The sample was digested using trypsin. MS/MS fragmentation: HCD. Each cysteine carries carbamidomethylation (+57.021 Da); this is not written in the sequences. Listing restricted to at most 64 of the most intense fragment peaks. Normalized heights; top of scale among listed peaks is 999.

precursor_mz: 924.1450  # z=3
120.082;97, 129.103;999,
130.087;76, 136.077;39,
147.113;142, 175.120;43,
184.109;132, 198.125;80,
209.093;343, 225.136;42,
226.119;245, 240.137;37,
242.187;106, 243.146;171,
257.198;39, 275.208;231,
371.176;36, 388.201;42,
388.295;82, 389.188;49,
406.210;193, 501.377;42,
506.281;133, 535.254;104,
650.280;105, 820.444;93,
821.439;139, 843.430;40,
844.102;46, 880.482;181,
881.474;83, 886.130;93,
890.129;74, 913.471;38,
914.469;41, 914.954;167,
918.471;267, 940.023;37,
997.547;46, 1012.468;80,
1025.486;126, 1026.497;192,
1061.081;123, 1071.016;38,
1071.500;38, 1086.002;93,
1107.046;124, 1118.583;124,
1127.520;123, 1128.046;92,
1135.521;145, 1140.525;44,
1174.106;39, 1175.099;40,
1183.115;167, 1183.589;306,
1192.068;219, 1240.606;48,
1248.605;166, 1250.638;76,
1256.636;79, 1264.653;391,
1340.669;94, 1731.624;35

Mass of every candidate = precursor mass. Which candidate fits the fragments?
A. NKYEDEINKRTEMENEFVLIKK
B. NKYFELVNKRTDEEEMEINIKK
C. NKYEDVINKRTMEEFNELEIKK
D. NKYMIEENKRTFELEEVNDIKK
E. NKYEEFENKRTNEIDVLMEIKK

Best fit: A

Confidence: very strong
Peak labels:
- y1, 147.113
- y2, 275.208
- y3, 388.295
- y4, 501.377
- y15++, 940.023
- y17++, 1061.081
- y18++, 1118.583
- y19++, 1183.115
- y20++, 1264.653
- y20+++, 843.430
- y21+++, 886.130
- b2, 243.146
- b3, 406.210
- b4, 535.254
- b5, 650.280
- b16++, 1012.468
- b17++, 1086.002
- b18++, 1135.521
- b19++, 1192.068
- b20++, 1248.605
- y1-H2O, 129.103
- y1-NH3, 130.087
- y2-H2O, 257.198
- y19-H2O++, 1174.106
- b2-H2O, 225.136
- b2-NH3, 226.119
- b3-H2O, 388.201
- b3-NH3, 389.188
- parent-NH3+++, 918.471
- int IK, 242.187
- imm. F, 120.082
- imm. Y, 136.077